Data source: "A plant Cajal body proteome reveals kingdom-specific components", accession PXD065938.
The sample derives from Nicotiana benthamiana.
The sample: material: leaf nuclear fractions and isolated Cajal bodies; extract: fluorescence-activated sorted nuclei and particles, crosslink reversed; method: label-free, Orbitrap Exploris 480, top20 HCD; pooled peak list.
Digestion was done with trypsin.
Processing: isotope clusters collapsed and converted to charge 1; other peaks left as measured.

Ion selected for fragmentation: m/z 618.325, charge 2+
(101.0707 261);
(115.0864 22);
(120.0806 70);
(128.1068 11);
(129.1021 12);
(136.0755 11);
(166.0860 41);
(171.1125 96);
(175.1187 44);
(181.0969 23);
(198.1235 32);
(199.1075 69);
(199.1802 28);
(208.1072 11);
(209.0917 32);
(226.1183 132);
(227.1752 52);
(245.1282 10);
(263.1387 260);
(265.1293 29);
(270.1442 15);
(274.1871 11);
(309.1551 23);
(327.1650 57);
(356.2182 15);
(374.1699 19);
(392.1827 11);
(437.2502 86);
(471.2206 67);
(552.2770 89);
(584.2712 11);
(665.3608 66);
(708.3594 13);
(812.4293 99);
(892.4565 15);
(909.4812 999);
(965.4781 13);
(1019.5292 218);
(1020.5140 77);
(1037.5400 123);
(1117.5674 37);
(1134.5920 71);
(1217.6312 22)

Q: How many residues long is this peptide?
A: The peptide is 10 residues long.

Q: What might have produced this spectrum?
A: TPQPFLDYVR (confident, 99%)

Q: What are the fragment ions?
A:
ion	m/z
y7	909.4812
imm(Q)	101.0707
internal YV	263.1387
y8-H2O	1019.5292
internal PQ	226.1183
y8	1037.5400
y6	812.4293
a2	171.1125
y4	552.2770
y3	437.2502
y8-NH3	1020.5140
y9	1134.5920
imm(F)	120.0806
b2	199.1075
y5	665.3608
b3	327.1650
y1	175.1187
y9-NH3	1117.5674
internal PQ-CO	198.1235
b2-H2O	181.0969
b3-H2O	309.1551
y7-NH3	892.4565
imm(Y)	136.0755
y2	274.1871
internal LDY	392.1827
internal PF	245.1282

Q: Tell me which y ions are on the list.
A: y1, y2, y3, y4, y5, y6, y7, y8 and y9.

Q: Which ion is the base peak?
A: It is y7 at m/z 909.4812: the last 7 residues (PFLDYVR), charge 1+.